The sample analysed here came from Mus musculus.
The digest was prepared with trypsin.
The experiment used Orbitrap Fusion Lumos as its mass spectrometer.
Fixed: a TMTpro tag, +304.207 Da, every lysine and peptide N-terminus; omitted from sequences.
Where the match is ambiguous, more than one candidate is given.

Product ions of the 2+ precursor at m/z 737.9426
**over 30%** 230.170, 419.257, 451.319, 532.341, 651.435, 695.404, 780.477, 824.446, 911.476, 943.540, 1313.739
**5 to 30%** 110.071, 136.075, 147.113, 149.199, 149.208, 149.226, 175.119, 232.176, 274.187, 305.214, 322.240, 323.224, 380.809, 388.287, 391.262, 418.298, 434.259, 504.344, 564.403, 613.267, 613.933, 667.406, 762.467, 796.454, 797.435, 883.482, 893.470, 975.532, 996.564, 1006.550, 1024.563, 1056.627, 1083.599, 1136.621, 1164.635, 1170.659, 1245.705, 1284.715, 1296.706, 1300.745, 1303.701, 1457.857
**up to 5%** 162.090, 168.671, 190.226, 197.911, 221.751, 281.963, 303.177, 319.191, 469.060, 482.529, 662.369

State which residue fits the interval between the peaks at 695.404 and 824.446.
Spacing 129.042 -> glutamate (E), residue mass 129.043.

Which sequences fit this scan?
NLYESIK, very high, 99%

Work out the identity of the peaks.
136.075 imm(Y), 305.214 whole tag, 391.262 a1, 419.257 b1, 451.319 y1, 504.344 a2, 532.341 b2, 564.403 y2, 651.435 y3, 667.406 a3, 695.404 b3, 762.467 y4-H2O, 780.477 y4, 796.454 a4, 824.446 b4, 883.482 a5, 893.470 b5-H2O, 911.476 b5, 943.540 y5, 996.564 a6, 1006.550 b6-H2O, 1024.563 b6, 1056.627 y6

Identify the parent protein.
Cytohesin-1 (Cyth1, Q9QX11), residues 234 to 240 (not unique: other genes encoding it, 2).

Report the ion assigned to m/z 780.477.
The peak at m/z 780.477 is y4: the last 4 residues (ESIK), charge 1+.

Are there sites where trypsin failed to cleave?
Missed cleavages: none.